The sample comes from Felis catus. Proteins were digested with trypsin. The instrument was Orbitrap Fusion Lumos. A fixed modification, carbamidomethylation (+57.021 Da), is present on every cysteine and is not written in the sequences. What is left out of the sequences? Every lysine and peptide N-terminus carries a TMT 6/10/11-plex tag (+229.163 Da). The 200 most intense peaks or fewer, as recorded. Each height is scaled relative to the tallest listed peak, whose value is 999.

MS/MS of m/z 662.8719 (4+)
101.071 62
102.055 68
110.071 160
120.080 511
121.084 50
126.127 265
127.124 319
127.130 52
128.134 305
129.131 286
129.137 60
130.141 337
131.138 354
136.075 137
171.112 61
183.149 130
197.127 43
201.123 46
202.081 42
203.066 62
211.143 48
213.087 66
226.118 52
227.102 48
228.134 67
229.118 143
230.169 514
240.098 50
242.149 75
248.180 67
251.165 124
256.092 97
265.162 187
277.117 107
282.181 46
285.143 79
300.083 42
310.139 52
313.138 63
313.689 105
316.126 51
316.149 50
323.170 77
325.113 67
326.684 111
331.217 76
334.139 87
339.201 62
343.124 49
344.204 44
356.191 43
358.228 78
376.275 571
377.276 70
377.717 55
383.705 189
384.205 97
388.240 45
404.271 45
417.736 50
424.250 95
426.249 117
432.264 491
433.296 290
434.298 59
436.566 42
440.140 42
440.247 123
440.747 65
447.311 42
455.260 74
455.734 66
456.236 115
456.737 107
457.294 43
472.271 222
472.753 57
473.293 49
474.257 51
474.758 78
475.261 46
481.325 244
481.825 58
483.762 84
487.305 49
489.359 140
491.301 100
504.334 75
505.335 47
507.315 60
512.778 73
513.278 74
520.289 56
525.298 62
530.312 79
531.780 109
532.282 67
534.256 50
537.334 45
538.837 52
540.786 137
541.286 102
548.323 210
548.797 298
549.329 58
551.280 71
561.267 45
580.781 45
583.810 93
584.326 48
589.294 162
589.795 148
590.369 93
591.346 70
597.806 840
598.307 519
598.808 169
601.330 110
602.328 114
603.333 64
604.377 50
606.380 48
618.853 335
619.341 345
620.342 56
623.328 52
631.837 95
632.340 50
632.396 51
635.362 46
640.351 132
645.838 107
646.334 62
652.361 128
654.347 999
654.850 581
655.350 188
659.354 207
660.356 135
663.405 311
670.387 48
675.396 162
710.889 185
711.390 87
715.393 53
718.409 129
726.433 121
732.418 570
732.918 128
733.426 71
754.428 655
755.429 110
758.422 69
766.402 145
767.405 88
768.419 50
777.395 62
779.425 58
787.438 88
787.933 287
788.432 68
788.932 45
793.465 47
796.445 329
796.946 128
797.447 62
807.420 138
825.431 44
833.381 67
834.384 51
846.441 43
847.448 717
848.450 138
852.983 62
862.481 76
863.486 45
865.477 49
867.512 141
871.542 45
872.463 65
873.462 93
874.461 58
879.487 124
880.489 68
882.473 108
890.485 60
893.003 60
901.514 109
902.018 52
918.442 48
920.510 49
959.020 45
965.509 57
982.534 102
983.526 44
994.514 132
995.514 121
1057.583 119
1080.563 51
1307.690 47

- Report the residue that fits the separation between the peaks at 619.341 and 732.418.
  Spacing 113.077 -> leucine or isoleucine (L/I), residue mass 113.084.

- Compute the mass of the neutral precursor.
  Multiplying (m/z − 1.00728) by 4 gives a neutral mass of 2647.458 Da.

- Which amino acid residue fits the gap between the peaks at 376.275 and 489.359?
  The interval measures 113.084 and matches leucine or isoleucine (L/I), residue mass 113.084.

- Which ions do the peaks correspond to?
  101.071: imm. Q, 120.080: imm. F, 121.084: imm. F M+1, 126.127: tag reporter, 127.124: tag reporter, 127.130: tag reporter, 128.134: tag reporter, 129.131: tag reporter, 129.137: tag reporter, 130.141: tag reporter, 131.138: tag reporter, 230.169: whole tag, 339.201: internal-PLQ, 356.191: internal-LQN, 358.228: b1, 376.275: y1, 377.276: y1 M+1, 472.271: b2, 481.325: y4++, 481.825: y4++ M+1, 489.359: y2, 538.837: y5++, 591.346: a3, 601.330: b3-H2O, 618.853: y6++, 619.341: b3, 620.342: b3 M+1, 675.396: y7++, 715.393: b4-NH3, 732.418: b4, 733.426: b4 M+1, 787.438: y9-H2O++, 787.933: y9-NH3++, 788.432: y9-NH3++ M+1, 788.932: y9-NH3++ M+2, 796.445: y9++, 796.946: y9++ M+1, 797.447: y9++ M+2, 847.448: b5, 848.450: b5 M+1, 852.983: y10++, 893.003: y11-NH3++, 901.514: y11++, 902.018: y11++ M+1, 959.020: y12++, 1057.583: b7, 1080.563: b14++

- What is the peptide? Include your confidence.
  1) QNFIDPLQNLCDKDLK | confident, 99%

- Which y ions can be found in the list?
  y1, y2, y4, y5, y6, y7, y9, y10, y11 and y12.

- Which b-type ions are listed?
  b1, b2, b3, b4, b5, b7 and b14.